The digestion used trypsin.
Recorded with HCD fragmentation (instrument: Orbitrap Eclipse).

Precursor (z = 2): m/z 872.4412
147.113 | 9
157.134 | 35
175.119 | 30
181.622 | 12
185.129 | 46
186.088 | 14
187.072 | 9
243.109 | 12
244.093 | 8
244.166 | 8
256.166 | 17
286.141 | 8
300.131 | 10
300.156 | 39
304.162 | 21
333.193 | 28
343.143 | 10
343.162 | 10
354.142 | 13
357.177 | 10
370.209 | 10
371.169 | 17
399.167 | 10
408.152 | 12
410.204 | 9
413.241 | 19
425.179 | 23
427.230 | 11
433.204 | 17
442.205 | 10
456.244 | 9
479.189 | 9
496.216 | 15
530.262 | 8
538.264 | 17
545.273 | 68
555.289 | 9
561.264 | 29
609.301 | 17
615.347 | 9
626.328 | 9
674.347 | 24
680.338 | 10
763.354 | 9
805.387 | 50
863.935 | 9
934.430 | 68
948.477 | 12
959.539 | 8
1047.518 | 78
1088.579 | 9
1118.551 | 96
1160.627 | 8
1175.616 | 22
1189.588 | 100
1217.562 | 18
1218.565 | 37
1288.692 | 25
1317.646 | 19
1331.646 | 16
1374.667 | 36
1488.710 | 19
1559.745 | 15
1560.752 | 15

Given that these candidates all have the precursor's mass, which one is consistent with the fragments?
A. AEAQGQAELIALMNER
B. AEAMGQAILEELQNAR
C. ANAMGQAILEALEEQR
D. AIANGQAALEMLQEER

Choose D, AIANGQAALEMLQEER.

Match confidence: 99%
Assignments: {"1189.59": "y10", "1118.55": "y9", "1047.52": "y8", "934.43": "y7", "805.39": "y6", "185.13": "b2", "1374.67": "y12", "157.13": "a2", "175.12": "y1", "561.26": "y4", "674.35": "y5", "304.16": "y2", "1317.65": "y11", "1488.71": "y13", "609.30": "b7-NH3", "538.26": "b6-NH3", "433.20": "y3", "371.17": "internal ANGQ", "256.17": "b3", "1560.75": "y14 isotope", "1559.75": "y14", "186.09": "internal AN", "243.11": "internal ANG", "427.23": "b5", "680.34": "b8-NH3", "300.13": "internal NGQ", "370.21": "b4", "410.20": "b5-NH3", "626.33": "b7", "555.29": "b6"}
Probable co-eluting peptide: GEILIGGQNVTMGYYK (2+, m/z 871.95): y1 147.11, b2 187.07, b3 300.16, b4 413.24, y4 530.26, y11 1217.56